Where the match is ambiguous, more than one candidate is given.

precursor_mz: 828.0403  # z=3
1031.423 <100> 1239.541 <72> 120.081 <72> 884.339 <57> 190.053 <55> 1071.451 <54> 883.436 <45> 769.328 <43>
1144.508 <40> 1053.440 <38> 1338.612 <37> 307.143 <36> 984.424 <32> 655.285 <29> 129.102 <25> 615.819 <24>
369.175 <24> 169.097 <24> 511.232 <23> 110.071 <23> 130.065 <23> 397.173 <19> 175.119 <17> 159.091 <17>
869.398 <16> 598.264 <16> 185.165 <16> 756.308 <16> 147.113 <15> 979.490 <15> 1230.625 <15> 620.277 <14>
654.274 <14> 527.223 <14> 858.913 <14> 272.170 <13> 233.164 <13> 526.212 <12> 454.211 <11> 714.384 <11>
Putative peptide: (ac)-M(ox)FNPHALDSPAVIFDNGSGFC(cam)K (confident, 99%)
Modified residues: acetylation on the N-terminus, oxidation on M1 and carbamidomethylation on C21
Monoisotopic mass: 2481.1093 Da
Error: -4.1 ppm
Matched intensity: 70%
Source protein: Actin-related protein T2 (ACTRT2, Q8TDY3)
Protein positions: 1-22
Neutral mass: 2481.099 Da
Fragment matches: 147.113 y1, 307.143 y2, 454.211 y3, 511.232 y4, 598.264 y5, 655.285 y6, 769.328 y7, 1031.423 y9, 1144.508 y10, 190.053 b1, 756.308 b6, 869.398 b7, 984.424 b8, 1071.451 b9, 1239.541 b11, 620.277 b11²⁺, 1338.612 b12, 129.102 y1-H2O, 1053.440 b9-H2O, 527.223 b9-H2O²⁺, 169.097 internal PA, 110.071 Imm-H, 120.081 Imm-F

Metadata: In terms of species, the sample is from Homo sapiens. Conditions of this sample: material: ejaculated spermatozoa. Protein digestion was performed with trypsin. Fragmentation mode: HCD.